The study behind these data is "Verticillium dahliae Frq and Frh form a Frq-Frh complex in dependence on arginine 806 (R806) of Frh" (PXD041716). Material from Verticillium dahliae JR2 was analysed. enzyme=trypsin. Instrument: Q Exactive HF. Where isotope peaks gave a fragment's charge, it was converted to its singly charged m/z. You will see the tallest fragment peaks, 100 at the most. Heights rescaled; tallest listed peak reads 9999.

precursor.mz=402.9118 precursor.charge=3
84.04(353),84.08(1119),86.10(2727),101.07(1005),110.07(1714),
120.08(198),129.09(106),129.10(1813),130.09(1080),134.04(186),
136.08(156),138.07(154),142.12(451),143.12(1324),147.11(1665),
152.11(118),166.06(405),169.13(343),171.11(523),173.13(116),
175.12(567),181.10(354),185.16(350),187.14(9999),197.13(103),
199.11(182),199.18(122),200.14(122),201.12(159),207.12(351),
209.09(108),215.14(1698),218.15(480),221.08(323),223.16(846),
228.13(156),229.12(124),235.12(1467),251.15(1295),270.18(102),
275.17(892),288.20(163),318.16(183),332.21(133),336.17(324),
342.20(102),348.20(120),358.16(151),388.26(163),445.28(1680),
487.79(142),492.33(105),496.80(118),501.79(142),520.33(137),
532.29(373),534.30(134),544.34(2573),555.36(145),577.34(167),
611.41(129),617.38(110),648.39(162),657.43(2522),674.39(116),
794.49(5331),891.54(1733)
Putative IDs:
* TLTPHLVGLGAK	secure, 99%
Mods: none
Mass error: +0.3 ppm
Explained intensity: 87%
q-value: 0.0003
Measured neutral mass: 1205.714 Da
Residues the ladder does not order: T1-L2
Explained peaks:
84.08  immonium K-NH3
86.10  immonium L/I
110.07  immonium H
129.10  y1-H2O
130.09  y1-NH3
143.12  int. GL-CO
147.11  y1
171.11  int. GL
181.10  int. TP-H2O
187.14  a2
197.13  b2-H2O
199.11  int. TP
200.14  y2-H2O
201.12  y2-NH3
207.12  int. PH-CO
215.14  b2
218.15  y2
223.16  int. HL-CO
228.13  int. GLG
235.12  int. PH
251.15  int. HL
270.18  int. LVG
275.17  y3
318.16  int. TPH-H2O
336.17  int. TPH
348.20  int. PHL
388.26  y4
445.28  y5
487.79  y10-H2O++
496.80  y10++
532.29  b5-H2O
544.34  y6
657.43  y7
794.49  y8
891.54  y9